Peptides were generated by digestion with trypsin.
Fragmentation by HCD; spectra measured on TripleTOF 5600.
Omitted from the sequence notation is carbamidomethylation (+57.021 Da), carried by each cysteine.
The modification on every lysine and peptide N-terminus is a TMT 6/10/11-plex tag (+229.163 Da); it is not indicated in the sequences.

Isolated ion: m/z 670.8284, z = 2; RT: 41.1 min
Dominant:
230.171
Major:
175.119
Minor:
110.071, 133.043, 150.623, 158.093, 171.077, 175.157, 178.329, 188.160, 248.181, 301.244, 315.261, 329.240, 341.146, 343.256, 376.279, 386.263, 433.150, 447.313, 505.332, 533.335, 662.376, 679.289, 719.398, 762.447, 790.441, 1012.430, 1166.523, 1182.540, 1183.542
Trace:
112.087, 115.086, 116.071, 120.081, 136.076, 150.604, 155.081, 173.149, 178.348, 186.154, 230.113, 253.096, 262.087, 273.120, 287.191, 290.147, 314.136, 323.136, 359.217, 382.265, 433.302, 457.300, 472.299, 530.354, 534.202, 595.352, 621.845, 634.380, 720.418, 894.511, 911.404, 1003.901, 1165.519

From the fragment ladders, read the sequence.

A neutral mass of 1339.642 Da follows from the precursor at m/z 670.8284 with charge 2+.

In the y series, reading runs from the C-terminus and begins at water plus a proton (19.018):
y1 175.119: +156.101 = R
y2 290.147: +115.028 = D
y 679.289: +389.142 = a gap that this step does not resolve
y 1012.430: +333.141 = possibly F + W (order not shown)
Mass difference, last y ion to MH+: 328.22 = V with the terminal +229.16

b series, reading in from the N-terminus, initial value a proton (1.007):
b1 329.240: +328.233 = V with the terminal +229.16
b2 386.263: +57.023 = G
b3 533.335: +147.072 = F
b4 662.376: +129.041 = E
b5 719.398: +57.022 = G
b6 790.441: +71.043 = A

Given the precursor mass, the b ion at 790.441 and the y ion at 290.147 break bonds that are 261.07 apart: possibly C(+57.02) + T, or M(+15.99) + N (order not shown)

From these steps alone: VGFEGA<261.07>DR.

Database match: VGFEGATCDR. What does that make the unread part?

261.07: TC[+57.0215], 261.078 by calculation
Calculated mass 1339.639 Da; observed 1339.642 Da.

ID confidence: 99%
Fragment ions: 112.087: imm R-NH3 | 120.081: imm F | 133.043: imm C(cam) | 158.093: y1-NH3 | 175.119: y1 | 230.113: internal GAT | 230.171: cleaved tag | 273.120: y2-NH3 | 290.147: y2 | 301.244: a1 | 329.240: b1 | 386.263: b2 | 433.150: y3-NH3 | 505.332: a3 | 533.335: b3 | 534.202: y4-NH3 | 634.380: a4 | 662.376: b4 | 679.289: y6 | 719.398: b5 | 790.441: b6 | 1012.430: y9 | 1166.523: b9